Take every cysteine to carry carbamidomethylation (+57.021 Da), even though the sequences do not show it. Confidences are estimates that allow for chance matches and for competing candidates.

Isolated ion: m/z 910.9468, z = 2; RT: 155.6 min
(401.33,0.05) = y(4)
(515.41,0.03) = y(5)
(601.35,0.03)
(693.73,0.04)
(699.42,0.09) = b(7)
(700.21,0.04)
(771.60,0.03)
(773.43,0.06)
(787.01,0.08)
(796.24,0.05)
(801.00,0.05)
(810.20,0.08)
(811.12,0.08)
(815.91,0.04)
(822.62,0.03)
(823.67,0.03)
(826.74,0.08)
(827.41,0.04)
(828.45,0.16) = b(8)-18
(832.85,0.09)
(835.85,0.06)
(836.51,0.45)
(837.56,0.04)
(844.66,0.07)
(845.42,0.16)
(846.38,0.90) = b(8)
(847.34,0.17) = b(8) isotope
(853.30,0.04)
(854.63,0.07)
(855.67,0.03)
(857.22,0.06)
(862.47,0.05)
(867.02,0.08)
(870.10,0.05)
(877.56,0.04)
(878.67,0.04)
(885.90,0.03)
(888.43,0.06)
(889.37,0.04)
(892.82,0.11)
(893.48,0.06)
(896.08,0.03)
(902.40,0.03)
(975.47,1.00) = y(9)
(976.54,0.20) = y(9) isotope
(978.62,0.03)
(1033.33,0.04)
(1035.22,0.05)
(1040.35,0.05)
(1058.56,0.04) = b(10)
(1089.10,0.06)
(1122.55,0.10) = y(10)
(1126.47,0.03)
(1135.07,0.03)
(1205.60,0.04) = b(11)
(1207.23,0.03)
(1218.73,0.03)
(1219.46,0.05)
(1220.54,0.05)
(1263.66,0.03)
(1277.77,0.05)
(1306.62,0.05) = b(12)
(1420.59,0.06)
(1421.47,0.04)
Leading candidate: VWPGSTAFPDFTNPTAL
Estimated confidence: very likely, 90%
Modified residues: none | Molecular formula: C86H121N19O25 | Explained intensity: 48% | Bond coverage: 6 of 16 | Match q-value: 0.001 | From protein: Lysosomal alpha-glucosidase (GAA, P10253) | Precursor neutral mass: 1819.879 Da

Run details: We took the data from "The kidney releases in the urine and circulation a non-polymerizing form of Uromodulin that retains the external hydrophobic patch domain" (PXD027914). organism=Homo sapiens. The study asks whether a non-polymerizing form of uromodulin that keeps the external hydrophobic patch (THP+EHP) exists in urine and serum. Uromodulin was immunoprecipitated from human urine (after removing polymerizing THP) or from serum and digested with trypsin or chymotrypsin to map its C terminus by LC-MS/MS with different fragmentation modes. Sample details: method: Orbitrap Fusion Lumos, chymotrypsin digest, CID. Cleavage enzyme: chymotrypsin. Fragmentation = CID. Expect fragment mass errors of up to 0.5 m/z.